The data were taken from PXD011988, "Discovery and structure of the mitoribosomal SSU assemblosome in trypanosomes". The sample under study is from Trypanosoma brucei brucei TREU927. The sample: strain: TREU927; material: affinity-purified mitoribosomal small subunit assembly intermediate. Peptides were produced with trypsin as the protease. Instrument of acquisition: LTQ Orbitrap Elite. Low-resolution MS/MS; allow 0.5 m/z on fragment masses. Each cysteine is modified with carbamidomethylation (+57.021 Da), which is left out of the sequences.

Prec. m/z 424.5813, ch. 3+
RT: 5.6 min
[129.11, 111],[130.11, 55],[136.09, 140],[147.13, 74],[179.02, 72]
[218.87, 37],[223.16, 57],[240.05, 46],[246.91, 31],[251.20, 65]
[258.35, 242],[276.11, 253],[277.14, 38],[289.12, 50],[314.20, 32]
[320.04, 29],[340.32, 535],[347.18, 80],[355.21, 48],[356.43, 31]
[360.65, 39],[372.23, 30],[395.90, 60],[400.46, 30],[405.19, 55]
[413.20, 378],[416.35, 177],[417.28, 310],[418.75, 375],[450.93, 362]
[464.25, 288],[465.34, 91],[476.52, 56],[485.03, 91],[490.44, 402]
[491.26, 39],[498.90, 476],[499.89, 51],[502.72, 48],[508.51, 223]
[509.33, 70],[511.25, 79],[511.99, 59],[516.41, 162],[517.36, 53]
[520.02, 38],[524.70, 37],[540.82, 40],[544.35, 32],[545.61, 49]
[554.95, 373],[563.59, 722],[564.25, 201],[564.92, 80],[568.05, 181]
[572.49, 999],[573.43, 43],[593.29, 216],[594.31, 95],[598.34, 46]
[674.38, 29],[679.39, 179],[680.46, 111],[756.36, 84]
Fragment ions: y1 +K (147.13) | y2 +E (276.11) | y3 +E (405.19) | y5 +LR (674.38) | y7^2+ +IL (450.93) | y8^2+ +D (508.51) | y9^2+ +Q (572.49) | b3 +KQD (372.23) | b4 +I (485.03) | b5 +L (598.34) | b8^2+ +LRE (498.90) | b9^2+ +E (563.59) | y1-H2O or b2^2+ (129.11) | precursor-H2O^3+ (418.75)
Potential peptides: {"KQDILLREEK": 0.99}
Calculated monoisotopic mass: 1270.7245 Da | Cleavages seen: 8 of 9 | From protein: Uncharacterized protein (Tb07.28B13.550, Q57WG6) | Residues: 62-71 | Organism: Trypanosoma brucei | Observed mass: 1270.722 Da | Stretches of unproven order: L6-R7